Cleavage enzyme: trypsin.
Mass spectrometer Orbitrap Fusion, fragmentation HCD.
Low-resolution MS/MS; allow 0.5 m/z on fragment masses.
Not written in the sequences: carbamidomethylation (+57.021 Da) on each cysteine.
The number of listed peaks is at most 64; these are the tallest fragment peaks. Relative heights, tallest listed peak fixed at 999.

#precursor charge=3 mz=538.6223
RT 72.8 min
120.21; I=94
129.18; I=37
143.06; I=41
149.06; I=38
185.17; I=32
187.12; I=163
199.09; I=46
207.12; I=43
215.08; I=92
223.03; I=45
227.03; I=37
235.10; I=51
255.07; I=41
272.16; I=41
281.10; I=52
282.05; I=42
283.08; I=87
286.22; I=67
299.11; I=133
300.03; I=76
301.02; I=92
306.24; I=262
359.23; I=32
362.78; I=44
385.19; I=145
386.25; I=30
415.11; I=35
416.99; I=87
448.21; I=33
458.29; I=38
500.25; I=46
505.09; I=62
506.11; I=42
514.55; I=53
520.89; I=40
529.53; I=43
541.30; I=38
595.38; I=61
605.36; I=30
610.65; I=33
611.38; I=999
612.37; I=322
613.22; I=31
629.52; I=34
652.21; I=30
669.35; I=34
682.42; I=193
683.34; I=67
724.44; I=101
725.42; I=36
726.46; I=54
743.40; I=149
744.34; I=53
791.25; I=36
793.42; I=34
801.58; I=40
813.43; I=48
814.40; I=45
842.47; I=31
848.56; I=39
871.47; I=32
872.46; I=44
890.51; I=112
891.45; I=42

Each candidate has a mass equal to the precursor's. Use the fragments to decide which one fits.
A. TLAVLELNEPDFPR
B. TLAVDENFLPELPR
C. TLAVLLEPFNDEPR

B, that is, TLAVDENFLPELPR.

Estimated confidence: near certain
Annotated peaks: 611.38 -> y5 | 612.37 -> y5 M+1 | 306.24 -> y5 2+ | 187.12 -> a2 | 743.40 -> b7 | 385.19 -> y3 or b4 | 890.51 -> b8 | 724.44 -> y6 | 120.21 -> F immonium | 215.08 -> b2 | 286.22 -> b3 | 744.34 -> b7 M+1 | 500.25 -> b5 | 891.45 -> b8 M+1 | 272.16 -> y2 | 871.47 -> y7